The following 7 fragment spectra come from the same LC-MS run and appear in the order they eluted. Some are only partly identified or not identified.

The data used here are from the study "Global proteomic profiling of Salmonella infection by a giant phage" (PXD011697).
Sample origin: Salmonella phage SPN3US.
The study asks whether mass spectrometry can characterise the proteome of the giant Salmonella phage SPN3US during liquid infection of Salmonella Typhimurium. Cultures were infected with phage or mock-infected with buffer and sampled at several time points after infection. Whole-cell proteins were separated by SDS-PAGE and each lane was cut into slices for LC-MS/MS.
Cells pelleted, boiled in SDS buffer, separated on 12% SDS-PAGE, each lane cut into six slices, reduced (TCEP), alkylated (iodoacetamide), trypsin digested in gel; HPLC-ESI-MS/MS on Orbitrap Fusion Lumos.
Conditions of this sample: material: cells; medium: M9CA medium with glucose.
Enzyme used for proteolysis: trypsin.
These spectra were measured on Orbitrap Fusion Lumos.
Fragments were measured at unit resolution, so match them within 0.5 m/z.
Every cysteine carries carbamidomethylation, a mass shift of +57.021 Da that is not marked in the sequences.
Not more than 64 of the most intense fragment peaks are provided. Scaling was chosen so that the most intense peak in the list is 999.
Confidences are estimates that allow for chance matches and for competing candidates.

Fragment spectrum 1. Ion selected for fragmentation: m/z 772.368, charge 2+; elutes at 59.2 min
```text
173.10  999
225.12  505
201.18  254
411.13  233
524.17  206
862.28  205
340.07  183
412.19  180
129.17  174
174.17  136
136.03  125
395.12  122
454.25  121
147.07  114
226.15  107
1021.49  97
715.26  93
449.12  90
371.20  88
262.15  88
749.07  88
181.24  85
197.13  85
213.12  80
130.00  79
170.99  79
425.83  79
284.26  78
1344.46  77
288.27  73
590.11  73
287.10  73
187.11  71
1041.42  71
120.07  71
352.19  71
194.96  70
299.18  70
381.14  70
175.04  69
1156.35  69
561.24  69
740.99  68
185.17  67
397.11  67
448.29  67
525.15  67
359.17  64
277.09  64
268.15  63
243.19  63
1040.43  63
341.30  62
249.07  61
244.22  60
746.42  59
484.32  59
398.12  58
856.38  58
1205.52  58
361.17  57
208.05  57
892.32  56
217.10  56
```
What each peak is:
a2: 173.10
b2: 201.18
y4: 524.17
y1-H2O: 129.17
y3: 395.12
y1: 147.07
b4-H2O: 371.20
b3: 288.27
imm. F: 120.07
b6: 561.24
y4 13C: 525.15
y8: 1040.43
a4: 361.17
Rank 1: TVSTDGQW[Dioxidation]LEFTK
Match probability: 0.80

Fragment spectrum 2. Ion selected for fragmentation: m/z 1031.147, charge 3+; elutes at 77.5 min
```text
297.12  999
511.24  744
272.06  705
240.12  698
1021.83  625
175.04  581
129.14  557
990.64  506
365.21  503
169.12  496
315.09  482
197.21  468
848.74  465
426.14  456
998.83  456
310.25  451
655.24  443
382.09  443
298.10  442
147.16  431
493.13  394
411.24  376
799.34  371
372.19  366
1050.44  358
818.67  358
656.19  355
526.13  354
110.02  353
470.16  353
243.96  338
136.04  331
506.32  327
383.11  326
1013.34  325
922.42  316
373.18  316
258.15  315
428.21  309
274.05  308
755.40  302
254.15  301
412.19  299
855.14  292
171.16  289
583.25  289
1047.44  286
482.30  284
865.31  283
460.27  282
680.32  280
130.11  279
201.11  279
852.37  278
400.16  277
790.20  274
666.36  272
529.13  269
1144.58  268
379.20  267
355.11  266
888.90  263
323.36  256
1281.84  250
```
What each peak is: no assignments
Rank 1: no confident match

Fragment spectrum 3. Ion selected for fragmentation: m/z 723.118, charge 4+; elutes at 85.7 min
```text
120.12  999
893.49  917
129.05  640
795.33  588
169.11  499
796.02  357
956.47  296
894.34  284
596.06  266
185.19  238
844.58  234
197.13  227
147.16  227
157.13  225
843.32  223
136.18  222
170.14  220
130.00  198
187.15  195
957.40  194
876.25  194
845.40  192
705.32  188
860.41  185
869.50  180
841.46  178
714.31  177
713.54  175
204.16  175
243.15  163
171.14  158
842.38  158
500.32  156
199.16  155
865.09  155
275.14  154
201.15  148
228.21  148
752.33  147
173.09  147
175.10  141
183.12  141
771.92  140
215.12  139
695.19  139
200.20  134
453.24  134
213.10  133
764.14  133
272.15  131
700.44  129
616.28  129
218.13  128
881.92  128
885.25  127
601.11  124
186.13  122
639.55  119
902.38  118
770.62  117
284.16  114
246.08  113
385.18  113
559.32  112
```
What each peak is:
imm. F: 120.12
y8: 893.49
y1-H2O: 129.05
y14++ or b15++: 795.33
b9: 956.47
y8 13C: 894.34
y1: 147.16
b8 or b16-H2O++: 843.32
imm. Y: 136.18
b9 13C: 957.40
y2: 204.16
b2: 228.21
b4: 453.24
b11++: 601.11
Rank 1: VKPQVYAGLFPVSSDDYESFRDALGK at M+1
Match probability: 0.90
Elemental formula: C132H198N32O41
Intensity explained: 38%

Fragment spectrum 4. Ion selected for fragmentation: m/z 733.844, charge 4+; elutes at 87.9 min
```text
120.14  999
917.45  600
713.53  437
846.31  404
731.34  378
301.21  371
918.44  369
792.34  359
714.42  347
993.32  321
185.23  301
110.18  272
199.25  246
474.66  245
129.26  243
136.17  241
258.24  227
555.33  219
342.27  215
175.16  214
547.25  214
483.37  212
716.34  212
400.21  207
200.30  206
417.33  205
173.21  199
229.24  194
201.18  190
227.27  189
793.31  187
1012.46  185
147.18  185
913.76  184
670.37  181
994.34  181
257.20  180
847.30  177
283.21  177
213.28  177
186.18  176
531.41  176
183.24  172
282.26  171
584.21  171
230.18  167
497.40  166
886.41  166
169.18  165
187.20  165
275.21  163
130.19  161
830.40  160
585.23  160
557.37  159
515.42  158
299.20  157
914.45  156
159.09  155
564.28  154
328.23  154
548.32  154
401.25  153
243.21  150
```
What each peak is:
imm. F: 120.14
b7: 846.31
y7: 792.34
b8: 993.32
imm. H: 110.18
b4 or y5-NH3: 547.25
y4-NH3: 400.21
y4: 417.33
y7 13C: 793.31
y1: 147.18
y16++: 913.76
b8 13C: 994.34
y2-H2O: 257.20
b7 13C: 847.30
b8++: 497.40
y2: 275.21
y5: 564.28
y3-H2O: 328.23
Rank 1: FDFHNANFIN[Deamidated]GQVFDMNKPMFAAQK
Match probability: 0.60
Other possibilities: FDFHN[Deamidated]ANFINGQVFDMNKPMFAAQK 0.10; FDFHNAN[Deamidated]FINGQVFDMNKPMFAAQK 0.05; FDFHNANFINGQ[Deamidated]VFDMNKPMFAAQK 0.05
These differ only in where the modification sits.

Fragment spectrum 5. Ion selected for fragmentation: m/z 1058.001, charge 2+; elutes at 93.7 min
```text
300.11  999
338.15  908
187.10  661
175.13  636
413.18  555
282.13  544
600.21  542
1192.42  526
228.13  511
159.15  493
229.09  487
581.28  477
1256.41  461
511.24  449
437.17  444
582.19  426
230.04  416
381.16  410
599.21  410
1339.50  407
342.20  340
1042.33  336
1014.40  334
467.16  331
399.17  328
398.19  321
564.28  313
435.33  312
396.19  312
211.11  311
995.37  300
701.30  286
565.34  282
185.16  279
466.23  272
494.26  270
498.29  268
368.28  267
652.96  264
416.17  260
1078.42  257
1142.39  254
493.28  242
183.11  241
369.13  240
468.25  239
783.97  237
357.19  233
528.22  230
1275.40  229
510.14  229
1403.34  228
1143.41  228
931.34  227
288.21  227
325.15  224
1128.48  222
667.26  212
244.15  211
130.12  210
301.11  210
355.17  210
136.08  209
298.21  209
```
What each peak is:
b3: 300.11
y2: 338.15
b2: 187.10
y1: 175.13
b3-H2O: 282.13
y4: 600.21
a2: 159.15
b6-H2O: 581.28
y9: 1256.41
b5-NH3: 511.24
y3: 437.17
b6: 599.21
y16++: 1014.40
b4-H2O: 396.19
y7: 995.37
y5: 701.30
y8: 1142.39
b5: 528.22
b5-H2O: 510.14
y8 13C: 1143.41
imm. Y: 136.08
Rank 1: SVLNNALFNFMM[Dioxidation]TYVYR
Match probability: 0.45
Other possibilities: SVLNNALFNFM[Dioxidation]MTYVYR 0.45
These differ only in where the modification sits.

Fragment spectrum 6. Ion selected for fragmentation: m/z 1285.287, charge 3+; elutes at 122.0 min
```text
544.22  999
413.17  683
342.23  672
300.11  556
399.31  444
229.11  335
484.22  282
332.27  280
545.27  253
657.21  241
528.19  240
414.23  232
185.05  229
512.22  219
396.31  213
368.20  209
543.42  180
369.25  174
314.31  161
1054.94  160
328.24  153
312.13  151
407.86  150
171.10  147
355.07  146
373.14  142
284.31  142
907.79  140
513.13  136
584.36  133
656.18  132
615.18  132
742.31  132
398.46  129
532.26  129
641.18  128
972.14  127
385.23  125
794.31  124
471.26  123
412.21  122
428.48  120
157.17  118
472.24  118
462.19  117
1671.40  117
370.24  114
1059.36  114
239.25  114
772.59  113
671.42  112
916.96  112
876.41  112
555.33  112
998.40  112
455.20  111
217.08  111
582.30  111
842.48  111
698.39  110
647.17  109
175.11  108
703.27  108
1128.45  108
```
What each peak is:
y5: 544.22
b4: 413.17
b3: 342.23
b2: 229.11
a5: 484.22
y3: 332.27
y5 13C: 545.27
y6: 657.21
b4 13C: 414.23
b5: 512.22
b6: 641.18
a4 or b8++: 385.23
y7: 794.31
y29++: 1671.40
b7: 698.39
y12++: 703.27
Rank 1: IDIAVEGADAFFPEIDRDVFQVDYTMTHLPDGQK at M+1
Match probability: 0.90
Elemental formula: C173H258N42O56S
Intensity explained: 40%

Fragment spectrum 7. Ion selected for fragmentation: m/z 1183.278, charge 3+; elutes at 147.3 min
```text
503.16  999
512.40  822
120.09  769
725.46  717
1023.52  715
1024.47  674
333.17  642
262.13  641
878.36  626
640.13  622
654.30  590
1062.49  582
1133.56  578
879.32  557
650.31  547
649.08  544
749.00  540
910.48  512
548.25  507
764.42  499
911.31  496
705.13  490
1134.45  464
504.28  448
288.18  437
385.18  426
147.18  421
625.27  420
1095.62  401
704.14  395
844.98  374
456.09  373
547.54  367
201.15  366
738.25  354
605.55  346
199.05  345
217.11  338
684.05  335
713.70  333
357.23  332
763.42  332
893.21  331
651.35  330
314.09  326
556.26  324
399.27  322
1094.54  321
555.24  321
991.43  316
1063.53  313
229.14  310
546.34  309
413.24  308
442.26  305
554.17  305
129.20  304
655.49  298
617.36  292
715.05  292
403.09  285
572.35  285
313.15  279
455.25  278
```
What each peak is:
y5: 503.16
b10++: 512.40
imm. F: 120.09
b7: 725.46
b10: 1023.52
y3: 333.17
y2: 262.13
y8: 878.36
b6: 654.30
y10: 1062.49
y11: 1133.56
y6: 650.31
b15++: 749.00
b9: 910.48
y11 13C: 1134.45
y5 13C: 504.28
y1: 147.18
y7: 763.42
b11: 1094.54
b5: 555.24
y9: 991.43
y10 13C: 1063.53
b4: 442.26
b6 13C: 655.49
b3: 313.15
Rank 1: [Delta:H(2)C(2)]-KGTEIVANAIADSEAFSIAGGGDTLAAIDLFGIADK
Match probability: 0.80